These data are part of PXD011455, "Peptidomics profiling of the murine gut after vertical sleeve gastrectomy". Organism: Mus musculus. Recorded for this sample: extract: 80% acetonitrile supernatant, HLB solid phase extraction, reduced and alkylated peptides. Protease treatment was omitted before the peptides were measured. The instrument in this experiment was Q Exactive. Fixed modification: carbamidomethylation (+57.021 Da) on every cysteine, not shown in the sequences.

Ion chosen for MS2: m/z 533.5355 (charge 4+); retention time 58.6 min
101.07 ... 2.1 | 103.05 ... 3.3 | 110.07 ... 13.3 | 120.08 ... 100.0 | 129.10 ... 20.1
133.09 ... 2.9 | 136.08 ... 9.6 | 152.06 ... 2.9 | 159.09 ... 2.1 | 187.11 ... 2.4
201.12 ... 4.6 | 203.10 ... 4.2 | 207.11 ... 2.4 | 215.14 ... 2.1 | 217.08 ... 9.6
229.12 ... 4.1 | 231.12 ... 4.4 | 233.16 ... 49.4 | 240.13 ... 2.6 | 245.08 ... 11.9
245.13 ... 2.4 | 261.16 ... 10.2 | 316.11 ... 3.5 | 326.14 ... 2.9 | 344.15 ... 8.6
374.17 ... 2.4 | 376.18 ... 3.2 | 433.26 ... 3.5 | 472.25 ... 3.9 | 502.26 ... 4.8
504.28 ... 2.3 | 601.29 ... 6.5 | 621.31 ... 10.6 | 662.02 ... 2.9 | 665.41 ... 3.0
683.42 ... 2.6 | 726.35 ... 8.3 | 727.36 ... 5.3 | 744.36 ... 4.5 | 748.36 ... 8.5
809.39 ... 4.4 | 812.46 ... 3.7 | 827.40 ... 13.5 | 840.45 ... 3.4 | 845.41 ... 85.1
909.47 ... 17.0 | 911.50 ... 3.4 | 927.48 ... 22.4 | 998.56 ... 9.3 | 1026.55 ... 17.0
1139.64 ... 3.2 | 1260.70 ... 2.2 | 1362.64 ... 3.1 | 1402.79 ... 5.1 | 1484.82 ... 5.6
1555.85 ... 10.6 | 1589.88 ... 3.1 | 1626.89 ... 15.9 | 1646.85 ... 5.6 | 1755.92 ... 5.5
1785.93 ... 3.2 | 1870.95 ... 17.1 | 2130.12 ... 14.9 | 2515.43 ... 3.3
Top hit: FLDEAAARLLSVPFEKHST
Certainty: firm
Precursor error: +0.9 ppm; Stretches of unproven order: A7-V12, H17-T19
Fragment annotation: 344.15 = y3, 472.25 = y4, 601.29 = y5, 748.36 = y6, 845.41 = y7, 1484.82 = y13, 1555.85 = y14, 1626.89 = y15, 1755.92 = y16, 1870.95 = y17, 662.02 = y18 3+, 261.16 = b2, 376.18 = b3, 326.14 = y3-H2O, 827.40 = y7-H2O, 233.16 = a2, 187.11 = int(SV), 201.12 = int(LS), 217.08 = int(DE-CO), 229.12 = int(LD), 245.08 = int(DE), 245.13 = int(PF), 316.11 = int(DEA), 374.17 = int(PFE), 502.26 = int(PFEK), 110.07 = H immonium, 120.08 = F immonium